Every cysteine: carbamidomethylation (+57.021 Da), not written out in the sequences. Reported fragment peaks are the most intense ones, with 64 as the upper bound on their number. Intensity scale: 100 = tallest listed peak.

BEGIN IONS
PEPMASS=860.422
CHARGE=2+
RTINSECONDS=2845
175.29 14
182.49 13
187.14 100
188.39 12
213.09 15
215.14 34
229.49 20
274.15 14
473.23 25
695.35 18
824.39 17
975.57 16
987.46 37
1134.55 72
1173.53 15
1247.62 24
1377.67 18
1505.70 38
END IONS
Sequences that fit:
  TIEEIFYEFMLER, 0.99
Mods: none; Formula: C80H118N16O24S; Bonds covered: 6 of 12; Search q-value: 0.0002; Precursor neutral mass: 1718.829 Da; Residues the ladder does not order: T1-I2, F9-R13
Peak identities: 187.14 a2+, 215.14 b2+, 473.23 b4+, 695.35 y5+, 824.39 y6+, 987.46 y7+, 1134.55 y8+, 1247.62 y9+, 1505.70 y11+

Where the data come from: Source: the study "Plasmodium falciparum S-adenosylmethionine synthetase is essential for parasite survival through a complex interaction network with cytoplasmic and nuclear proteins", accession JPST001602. The sample: organism: Plasmodium falciparum; strain: NF54; extract: streptavidin pull-down of biotinylated proteins; method: nanoLC-MS/MS Orbitrap Exploris 480 DDA positive mode. Protease used: trypsin. Fragment ions were generated by HCD.